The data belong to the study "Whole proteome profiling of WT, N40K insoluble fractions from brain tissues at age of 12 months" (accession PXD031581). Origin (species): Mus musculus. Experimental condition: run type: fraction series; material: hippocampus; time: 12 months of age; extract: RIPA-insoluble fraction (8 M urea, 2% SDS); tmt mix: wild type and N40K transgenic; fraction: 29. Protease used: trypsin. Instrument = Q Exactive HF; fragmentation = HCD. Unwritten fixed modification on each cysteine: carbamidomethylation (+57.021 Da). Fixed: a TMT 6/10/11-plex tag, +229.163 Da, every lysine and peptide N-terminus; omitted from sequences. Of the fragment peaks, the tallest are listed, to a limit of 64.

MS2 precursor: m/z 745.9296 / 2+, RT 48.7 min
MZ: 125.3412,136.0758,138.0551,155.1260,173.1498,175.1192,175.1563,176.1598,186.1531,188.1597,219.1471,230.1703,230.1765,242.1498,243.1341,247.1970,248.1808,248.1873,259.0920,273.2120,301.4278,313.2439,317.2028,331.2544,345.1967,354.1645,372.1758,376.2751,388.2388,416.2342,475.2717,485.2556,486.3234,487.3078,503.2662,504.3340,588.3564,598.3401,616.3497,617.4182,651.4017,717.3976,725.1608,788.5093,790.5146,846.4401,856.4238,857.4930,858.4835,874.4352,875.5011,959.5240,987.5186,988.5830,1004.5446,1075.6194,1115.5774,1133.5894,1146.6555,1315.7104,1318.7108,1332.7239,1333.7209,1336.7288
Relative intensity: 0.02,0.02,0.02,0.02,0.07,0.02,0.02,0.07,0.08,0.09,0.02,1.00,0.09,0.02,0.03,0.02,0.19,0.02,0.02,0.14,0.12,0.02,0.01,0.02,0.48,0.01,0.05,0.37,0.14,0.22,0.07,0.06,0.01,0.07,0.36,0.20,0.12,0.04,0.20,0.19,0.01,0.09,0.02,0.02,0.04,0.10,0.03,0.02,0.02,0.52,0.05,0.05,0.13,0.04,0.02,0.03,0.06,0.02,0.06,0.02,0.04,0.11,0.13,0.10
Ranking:
  DASLEELQK (prob. 99%)
Mods: only the fixed ones
Monoisotopic mass: 1489.8394 Da
Error: +3.5 ppm
Matched intensity: 74%
Bonds covered: 7 of 8
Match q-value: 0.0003
Observed mass: 1489.845 Da
Order not shown by the fragments: none
Fragment ions:
| m/z | ion |
|---|---|
| 230.1703 | intact tag |
| 874.4352 | b(6) |
| 345.1967 | b(1) |
| 376.2751 | y(1) |
| 503.2662 | b(3) |
| 416.2342 | b(2) |
| 616.3497 | b(4) |
| 504.3340 | y(2) |
| 617.4182 | y(3) |
| 388.2388 | a(2) |
| 987.5186 | b(7) |
| 588.3564 | a(4) |
| 846.4401 | a(6) |
| 475.2717 | a(3) |
| 487.3078 | y(2)-NH3 |
| 485.2556 | b(3)-H2O |
| 1146.6555 | y(8) |
| 1115.5774 | b(8) |
| 959.5240 | a(7) |
| 372.1758 | int(LEE) |
| 875.5011 | y(5) |
| 598.3401 | b(4)-H2O |
| 988.5830 | y(6) |
| 856.4238 | b(6)-H2O |
| 1075.6194 | y(7) |
| 243.1341 | int(LE) |
| 857.4930 | y(5)-H2O |
| 858.4835 | y(5)-NH3 |
| 242.1498 | int(LQ) |
| 259.0920 | int(EE) |
| 486.3234 | y(2)-H2O |
| 354.1645 | int(LEE-H2O) |
| 317.2028 | a(1) |